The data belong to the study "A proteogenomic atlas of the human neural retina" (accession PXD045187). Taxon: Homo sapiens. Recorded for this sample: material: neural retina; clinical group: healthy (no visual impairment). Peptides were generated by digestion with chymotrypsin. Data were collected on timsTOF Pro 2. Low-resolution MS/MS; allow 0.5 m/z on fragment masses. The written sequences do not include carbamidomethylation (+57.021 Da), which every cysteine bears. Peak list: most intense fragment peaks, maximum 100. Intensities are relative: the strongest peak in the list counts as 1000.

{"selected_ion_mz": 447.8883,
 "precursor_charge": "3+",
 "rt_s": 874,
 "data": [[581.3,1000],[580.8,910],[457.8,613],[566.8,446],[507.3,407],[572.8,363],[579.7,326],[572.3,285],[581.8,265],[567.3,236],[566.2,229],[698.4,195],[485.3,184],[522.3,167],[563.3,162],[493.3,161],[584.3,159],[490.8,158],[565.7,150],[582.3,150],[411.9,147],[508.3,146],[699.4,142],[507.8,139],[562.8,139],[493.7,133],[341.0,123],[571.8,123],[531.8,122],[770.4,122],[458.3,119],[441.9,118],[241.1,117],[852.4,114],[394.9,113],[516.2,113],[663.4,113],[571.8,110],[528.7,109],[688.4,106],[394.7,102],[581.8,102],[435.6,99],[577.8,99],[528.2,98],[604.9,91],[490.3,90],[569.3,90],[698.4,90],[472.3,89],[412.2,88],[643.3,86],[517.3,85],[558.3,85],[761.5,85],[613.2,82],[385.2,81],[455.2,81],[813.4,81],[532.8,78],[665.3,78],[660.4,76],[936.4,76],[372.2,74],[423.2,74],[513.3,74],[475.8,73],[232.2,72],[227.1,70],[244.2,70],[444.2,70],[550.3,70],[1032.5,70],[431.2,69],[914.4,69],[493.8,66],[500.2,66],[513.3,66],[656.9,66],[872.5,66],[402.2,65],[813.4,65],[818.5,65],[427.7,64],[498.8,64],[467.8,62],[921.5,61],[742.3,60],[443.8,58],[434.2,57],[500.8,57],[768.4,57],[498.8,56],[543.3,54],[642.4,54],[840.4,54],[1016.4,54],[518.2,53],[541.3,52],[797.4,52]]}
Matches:
#1 KDQTGNNRVFY	99%
Monoisotopic mass: 1340.6473 Da; Precursor mass error: -3.2 ppm; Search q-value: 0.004; From protein: Retinoschisin (RS1, O15537); Organism: Homo sapiens; Measured neutral mass: 1340.643 Da; Order taken from the database: K1-D2, G5-N6
Annotation: {"580.8": "b10++", "457.8": "b8++", "507.3": "b9++", "567.3": "y4-NH3", "698.4": "y5", "584.3": "y4", "435.6": "y7++", "455.2": "b4-H2O", "372.2": "b3", "227.1": "b2-NH3", "244.2": "b2", "914.4": "b8"}